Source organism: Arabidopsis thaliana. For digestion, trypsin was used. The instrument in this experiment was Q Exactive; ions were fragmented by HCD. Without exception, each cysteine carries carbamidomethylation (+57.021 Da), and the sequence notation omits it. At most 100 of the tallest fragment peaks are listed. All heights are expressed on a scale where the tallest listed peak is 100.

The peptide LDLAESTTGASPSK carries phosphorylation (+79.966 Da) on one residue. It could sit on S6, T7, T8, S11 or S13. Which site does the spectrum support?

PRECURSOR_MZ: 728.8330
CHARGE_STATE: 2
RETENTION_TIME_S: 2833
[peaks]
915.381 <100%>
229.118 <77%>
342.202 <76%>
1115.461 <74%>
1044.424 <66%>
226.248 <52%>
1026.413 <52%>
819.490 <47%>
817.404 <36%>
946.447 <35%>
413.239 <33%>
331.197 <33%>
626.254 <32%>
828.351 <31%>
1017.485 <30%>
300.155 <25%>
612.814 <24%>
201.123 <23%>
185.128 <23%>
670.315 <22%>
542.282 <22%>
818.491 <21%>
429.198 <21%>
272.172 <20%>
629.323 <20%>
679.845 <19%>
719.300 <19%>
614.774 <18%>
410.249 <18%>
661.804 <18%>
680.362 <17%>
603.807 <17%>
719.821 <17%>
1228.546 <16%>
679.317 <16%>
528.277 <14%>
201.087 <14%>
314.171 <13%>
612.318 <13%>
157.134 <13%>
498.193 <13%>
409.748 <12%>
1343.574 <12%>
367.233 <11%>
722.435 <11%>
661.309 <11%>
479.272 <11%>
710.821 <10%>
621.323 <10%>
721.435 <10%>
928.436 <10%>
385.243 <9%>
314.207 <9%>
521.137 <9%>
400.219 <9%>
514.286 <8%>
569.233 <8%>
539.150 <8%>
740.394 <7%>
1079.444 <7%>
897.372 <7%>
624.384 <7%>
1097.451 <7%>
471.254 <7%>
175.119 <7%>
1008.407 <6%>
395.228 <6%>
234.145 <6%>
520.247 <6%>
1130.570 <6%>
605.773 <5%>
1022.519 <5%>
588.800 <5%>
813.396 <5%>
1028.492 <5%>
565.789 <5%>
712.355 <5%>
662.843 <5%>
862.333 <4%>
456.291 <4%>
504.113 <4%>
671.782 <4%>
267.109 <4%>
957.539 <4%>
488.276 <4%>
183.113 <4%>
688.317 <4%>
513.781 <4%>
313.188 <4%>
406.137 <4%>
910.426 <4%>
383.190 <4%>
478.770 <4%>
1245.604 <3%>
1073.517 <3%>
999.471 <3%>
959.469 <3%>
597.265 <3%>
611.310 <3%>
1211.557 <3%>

S11 is the site: LDLAESTTGAS(+79.97)PSK. Agreement with y(2) at 234.145 and y(3) at 331.197 is found for S11 but not for S13. S11, not T8, is consistent with y(4) at 498.193, y(5) at 569.233 and y(6) at 626.254. Take y(4) at 498.193, y(5) at 569.233 and y(6) at 626.254: this evidence fits S11 and not T7.

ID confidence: high, 99%
Labelled peaks: 157.134 [internal-LA-CO] | 185.128 [internal-LA] | 201.087 [internal-AE] | 201.123 [a(2)] | 229.118 [b(2)] | 234.145 [y(2)] | 300.155 [internal-DLA] | 313.188 [y(3)-H2O] | 314.171 [y(3)-NH3] | 314.207 [a(3)] | 331.197 [y(3)] | 342.202 [b(3)] | 385.243 [a(4)] | 395.228 [b(4)-H2O] | 400.219 [y(4)-H3PO4] | 413.239 [b(4)] | 429.198 [internal-DLAE] | 471.254 [y(5)-H3PO4] | 498.193 [y(4)] | 514.286 [a(5)] | 528.277 [y(6)-H3PO4] | 542.282 [b(5)] | 565.789 [y(12)-H3PO4(2+)] | 569.233 [y(5)] | 605.773 [y(12)-H2O(2+)] | 614.774 [y(12)(2+)] | 626.254 [y(6)] | 679.845 [precursor-H3PO4(2+)] | 712.355 [b(7)-H2O] | 719.821 [precursor-H2O(2+)] | 813.396 [b(8)-H2O] | 817.404 [y(9)-H3PO4] | 828.351 [y(8)] | 897.372 [y(9)-H2O] | 915.381 [y(9)] | 946.447 [y(10)-H3PO4] | 959.469 [b(10)] | 1017.485 [y(11)-H3PO4] | 1026.413 [y(10)-H2O] | 1028.492 [b(11)-H3PO4] | 1044.424 [y(10)] | 1097.451 [y(11)-H2O] | 1115.461 [y(11)] | 1130.570 [y(12)-H3PO4] | 1228.546 [y(12)] | 1245.604 [y(13)-H3PO4] | 1343.574 [y(13)]